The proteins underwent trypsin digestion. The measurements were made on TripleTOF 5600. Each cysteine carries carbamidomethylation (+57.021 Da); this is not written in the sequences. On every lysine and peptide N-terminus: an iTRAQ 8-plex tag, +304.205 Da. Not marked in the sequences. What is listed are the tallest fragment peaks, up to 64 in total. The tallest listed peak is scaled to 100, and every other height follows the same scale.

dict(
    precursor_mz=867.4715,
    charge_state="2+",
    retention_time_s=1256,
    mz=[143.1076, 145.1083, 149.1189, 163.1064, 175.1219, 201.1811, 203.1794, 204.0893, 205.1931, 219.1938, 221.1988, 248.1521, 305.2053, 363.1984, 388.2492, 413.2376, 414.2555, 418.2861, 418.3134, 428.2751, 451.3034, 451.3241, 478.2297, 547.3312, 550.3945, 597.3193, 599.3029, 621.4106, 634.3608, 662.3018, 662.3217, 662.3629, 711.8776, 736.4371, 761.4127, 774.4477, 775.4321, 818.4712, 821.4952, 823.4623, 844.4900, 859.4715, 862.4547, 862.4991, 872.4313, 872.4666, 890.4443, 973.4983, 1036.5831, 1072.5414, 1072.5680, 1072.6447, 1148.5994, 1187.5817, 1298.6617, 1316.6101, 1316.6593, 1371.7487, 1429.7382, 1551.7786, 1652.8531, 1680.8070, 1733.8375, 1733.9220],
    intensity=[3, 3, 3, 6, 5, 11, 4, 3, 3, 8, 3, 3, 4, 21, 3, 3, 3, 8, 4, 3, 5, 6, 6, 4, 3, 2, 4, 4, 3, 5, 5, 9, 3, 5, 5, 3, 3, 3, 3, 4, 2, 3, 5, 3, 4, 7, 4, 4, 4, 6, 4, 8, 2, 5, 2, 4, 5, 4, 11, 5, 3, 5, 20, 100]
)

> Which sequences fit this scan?
* IEDVTPIPSDSTR (0.99)

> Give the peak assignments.
175.12 [y1], 363.20 [y3], 478.23 [y4], 547.33 [b2], 634.36 [a3], 662.30 [y6], 662.36 [b3], 862.50 [b5], 872.43 [y8], 973.50 [y9], 1072.57 [y10], 1187.58 [y11], 1316.61 [y12], 1371.75 [b10], 1733.92 [precursor]

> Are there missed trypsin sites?
None were missed.

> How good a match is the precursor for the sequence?
Calc. m/z 867.4648, error +7.8 ppm.